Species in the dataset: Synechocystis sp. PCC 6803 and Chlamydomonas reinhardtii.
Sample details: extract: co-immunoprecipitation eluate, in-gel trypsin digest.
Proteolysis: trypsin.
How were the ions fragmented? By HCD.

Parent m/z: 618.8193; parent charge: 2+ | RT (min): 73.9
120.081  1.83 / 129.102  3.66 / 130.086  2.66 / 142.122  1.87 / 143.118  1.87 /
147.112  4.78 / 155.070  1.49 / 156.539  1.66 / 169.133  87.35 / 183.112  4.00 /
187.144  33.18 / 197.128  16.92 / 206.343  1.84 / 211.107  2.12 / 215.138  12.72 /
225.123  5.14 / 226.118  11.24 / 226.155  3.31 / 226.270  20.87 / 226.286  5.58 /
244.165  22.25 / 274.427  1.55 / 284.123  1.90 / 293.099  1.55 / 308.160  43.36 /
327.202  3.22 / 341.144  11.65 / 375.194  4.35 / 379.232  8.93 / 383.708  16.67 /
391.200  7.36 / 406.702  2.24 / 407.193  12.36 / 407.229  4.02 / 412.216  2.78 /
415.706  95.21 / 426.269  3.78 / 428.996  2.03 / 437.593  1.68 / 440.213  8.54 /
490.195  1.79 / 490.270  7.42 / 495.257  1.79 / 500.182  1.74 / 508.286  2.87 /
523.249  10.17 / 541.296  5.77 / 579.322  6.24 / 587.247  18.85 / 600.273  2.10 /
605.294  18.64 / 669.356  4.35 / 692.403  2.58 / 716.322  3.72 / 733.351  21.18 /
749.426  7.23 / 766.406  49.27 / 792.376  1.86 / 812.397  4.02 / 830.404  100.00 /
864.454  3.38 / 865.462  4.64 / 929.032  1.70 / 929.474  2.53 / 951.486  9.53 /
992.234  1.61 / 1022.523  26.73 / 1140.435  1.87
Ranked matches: {"[Gln->pyro-Glu]-QVPVPQDVM[Oxidation]PK": "high"}
Modifications: cyclisation to pyroglutamate on the N-terminus and oxidation on M9; Formula: C55H89N13O17S; Theoretical neutral mass: 1235.6220 Da; Precursor mass error: +1.6 ppm; Bonds covered: 9 of 10; Species: Chlamydomonas reinhardtii; Observed mass: 1235.624 Da; Residues the ladder does not order: Q1-V2
Explained peaks: 129.102 = y1-H2O, 130.086 = y1-NH3, 147.112 = y1, 169.133 = internal VP-CO, 183.112 = a2, 197.128 = internal VP, 211.107 = b2, 226.118 = internal PQ, 226.155 = y2-H2O, 244.165 = y2, 308.160 = b3, 327.202 = y3-CH4SO, 341.144 = internal PQD, 379.232 = a4, 383.708 = y7-CH4SO^2+, 391.200 = y3, 406.702 = y7-H2O^2+, 407.193 = y7-NH3^2+, 407.229 = b4, 415.706 = y7^2+, 426.269 = y4-CH4SO, 440.213 = internal VPQD, 490.195 = internal QDVM[Oxidation], 490.270 = y4, 541.296 = y5-CH4SO, 587.247 = internal PQDVM[Oxidation], 605.294 = y5, 669.356 = y6-CH4SO, 716.322 = y6-NH3, 733.351 = y6, 766.406 = y7-CH4SO, 812.397 = y7-H2O, 830.404 = y7, 929.474 = y8